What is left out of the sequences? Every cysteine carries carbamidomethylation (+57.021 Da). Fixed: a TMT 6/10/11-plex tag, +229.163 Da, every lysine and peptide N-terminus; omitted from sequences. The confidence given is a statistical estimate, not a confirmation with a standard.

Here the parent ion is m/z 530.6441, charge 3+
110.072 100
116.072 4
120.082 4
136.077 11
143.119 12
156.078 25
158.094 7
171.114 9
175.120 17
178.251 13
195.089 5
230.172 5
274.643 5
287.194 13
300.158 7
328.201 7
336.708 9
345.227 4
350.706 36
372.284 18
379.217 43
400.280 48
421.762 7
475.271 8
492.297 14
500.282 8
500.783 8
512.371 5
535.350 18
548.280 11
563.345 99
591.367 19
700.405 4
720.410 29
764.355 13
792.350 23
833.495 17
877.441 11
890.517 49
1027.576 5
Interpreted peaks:
175.120 y1 +R
345.227 y3 +GI
492.297 y4 +F
591.367 y5 +V
720.410 y6 +E
833.495 y7 +L
890.517 y8 +G
1027.576 y9 +H
287.194 b1 +G
400.280 b2 +I
563.345 b3 +Y
700.405 b4 +H
350.706 b4²⁺
379.217 b5²⁺ +G
500.282 b7²⁺ +LE
158.094 y1-NH3
328.201 y3-NH3
475.271 y4-NH3
372.284 a2
535.350 a3
143.119 int(GL-CO)
171.114 int(GL)
195.089 int(HG)
300.158 int(GLE)
110.072 imm H
120.082 imm F
136.077 imm Y
230.172 cleaved tag
500.783 b7²⁺ M+1
Rank 1: GIYHGLEVFGIR
Estimated confidence: 99%
Precursor error: +11.1 ppm
Intensity explained: 83%
Source protein: ATP-dependent 6-phosphofructokinase (pfkA, B8FYU5)
Protein positions: 31-42
Residues whose order the peaks leave open: G10-I11

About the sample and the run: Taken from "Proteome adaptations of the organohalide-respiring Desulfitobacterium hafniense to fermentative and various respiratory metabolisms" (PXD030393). Material from Desulfitobacterium hafniense DCB-2 was analysed. Sample conditions: strain: DCB-2; material: cells; extract: OFF-Gel peptide fraction; fraction: 10. Proteins were proteolysed with trypsin. Data were collected with HCD fragmentation on Orbitrap Fusion Lumos.